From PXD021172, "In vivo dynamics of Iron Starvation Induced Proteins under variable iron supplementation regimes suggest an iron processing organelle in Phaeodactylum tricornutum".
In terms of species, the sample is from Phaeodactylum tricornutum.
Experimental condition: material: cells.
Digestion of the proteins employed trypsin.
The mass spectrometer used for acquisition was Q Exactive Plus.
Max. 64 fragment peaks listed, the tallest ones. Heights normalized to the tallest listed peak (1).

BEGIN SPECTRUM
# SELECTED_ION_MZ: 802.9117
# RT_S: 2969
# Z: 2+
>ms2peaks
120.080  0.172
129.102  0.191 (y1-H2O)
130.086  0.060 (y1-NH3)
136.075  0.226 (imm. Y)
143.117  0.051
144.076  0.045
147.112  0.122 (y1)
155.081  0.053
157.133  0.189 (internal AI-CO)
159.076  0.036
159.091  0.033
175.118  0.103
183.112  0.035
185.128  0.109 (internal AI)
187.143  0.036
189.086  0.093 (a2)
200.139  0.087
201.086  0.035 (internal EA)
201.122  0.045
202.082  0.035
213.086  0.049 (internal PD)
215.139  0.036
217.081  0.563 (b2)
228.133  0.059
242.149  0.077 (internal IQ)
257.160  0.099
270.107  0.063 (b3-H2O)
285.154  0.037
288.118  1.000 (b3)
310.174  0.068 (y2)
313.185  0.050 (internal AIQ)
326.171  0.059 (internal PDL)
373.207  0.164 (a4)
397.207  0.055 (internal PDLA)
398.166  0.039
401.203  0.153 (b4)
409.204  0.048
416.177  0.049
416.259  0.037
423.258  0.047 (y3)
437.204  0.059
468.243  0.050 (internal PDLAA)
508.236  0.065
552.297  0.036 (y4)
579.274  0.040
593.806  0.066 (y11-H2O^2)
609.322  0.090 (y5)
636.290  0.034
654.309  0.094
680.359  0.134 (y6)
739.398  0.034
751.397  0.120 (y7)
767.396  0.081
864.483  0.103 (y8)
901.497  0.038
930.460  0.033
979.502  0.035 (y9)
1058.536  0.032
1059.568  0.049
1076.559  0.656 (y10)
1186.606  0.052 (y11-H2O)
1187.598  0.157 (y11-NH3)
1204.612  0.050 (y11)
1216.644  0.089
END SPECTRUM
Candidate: SEAIQPDLAAGELYK
Conf.: secure, 99%
Other possibilities: nothing close
Mass error: -0.3 ppm
Bond coverage: 13 of 14
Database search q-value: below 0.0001
Protein: RRM domain-containing protein (PHATRDRAFT_42754, B7FPE9)
Species: Phaeodactylum tricornutum
Measured neutral mass: 1603.809 Da